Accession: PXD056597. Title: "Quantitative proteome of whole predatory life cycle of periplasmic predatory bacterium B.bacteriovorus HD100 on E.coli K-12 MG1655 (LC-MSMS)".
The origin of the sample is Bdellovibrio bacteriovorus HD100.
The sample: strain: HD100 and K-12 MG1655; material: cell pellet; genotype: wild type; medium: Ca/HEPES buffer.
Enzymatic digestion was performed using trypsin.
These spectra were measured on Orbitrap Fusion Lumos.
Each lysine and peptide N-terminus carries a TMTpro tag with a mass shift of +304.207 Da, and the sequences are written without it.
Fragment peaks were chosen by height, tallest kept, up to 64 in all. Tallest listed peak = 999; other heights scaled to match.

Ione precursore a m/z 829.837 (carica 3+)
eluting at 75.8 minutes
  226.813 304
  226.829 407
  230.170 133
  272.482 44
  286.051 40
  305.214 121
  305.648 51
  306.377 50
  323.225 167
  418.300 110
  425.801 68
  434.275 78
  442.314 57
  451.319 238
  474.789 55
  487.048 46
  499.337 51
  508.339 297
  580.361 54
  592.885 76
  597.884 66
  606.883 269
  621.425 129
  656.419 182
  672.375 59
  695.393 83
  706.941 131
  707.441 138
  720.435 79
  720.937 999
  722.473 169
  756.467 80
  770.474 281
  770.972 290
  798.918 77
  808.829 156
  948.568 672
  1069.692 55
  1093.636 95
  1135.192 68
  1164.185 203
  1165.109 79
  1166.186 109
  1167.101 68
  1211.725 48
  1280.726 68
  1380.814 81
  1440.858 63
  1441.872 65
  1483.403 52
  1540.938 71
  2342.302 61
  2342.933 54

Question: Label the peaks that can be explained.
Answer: 451.319 [y1], 508.339 [y2], 621.425 [y3], 722.473 [y4], 948.568 [y6], 474.789 [y6(2+)], 418.300 [b1], 425.801 [b2(2+)], 499.337 [b3(2+)], 606.883 [b5(2+)], 656.419 [b6(2+)], 1440.858 [b7], 720.937 [b7(2+)], 770.474 [b8(2+)], 597.884 [b5-H2O(2+)], 305.214 [tag ion], 770.972 [b8(2+) iso1], 1441.872 [b7 iso1]

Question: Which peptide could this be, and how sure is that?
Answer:
1. IKFSQVEVPETLGK, high

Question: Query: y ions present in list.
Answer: y1, y2, y3, y4 and y6.